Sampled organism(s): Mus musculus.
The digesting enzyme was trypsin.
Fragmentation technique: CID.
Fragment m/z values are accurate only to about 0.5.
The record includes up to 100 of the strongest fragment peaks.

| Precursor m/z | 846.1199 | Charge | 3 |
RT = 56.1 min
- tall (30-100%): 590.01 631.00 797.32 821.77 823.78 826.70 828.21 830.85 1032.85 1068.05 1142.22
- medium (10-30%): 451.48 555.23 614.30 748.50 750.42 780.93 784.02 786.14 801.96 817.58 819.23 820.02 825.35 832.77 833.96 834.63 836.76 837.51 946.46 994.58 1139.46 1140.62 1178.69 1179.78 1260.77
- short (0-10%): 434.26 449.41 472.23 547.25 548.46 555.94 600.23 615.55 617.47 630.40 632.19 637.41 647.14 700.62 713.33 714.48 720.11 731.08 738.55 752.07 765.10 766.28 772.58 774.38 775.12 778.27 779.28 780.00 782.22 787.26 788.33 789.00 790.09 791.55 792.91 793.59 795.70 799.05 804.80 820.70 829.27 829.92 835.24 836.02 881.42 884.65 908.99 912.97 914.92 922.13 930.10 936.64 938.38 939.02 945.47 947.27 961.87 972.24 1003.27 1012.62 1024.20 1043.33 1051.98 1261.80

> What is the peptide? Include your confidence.
1) (tmtpro)-ELPPRPDS(ph)PPGAGPAVYK(tmtpro) (secure)

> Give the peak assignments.
| m/z | ion |
|---|---|
| 631.00 | y10^2 |
| 590.01 | b8-H3PO4^2 |
| 828.21 | b14-H3PO4^2 or b13^2 |
| 451.48 | y1 |
| 1178.69 | b8-H3PO4 |
| 1260.77 | y10 |
| 994.58 | b6 or b17-H3PO4^2 |
| 614.30 | y2 |
| 1179.78 | b8-H3PO4+i |
| 881.42 | y5 |
| 547.25 | b2 |
| 1003.27 | y17-H3PO4^2 |
| 1261.80 | y10+i |
| 434.26 | b1 |
| 714.48 | y11^2 |

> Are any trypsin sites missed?
No site was missed.

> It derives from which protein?
Hypermethylated in cancer 1 protein (Hic1, Q9R1Y5), residues 263 to 280.

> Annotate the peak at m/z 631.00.
The peak at m/z 631.00 is assigned to y10^2, which represents the last 10 residues (PPGAGPAVYK), charge 2+.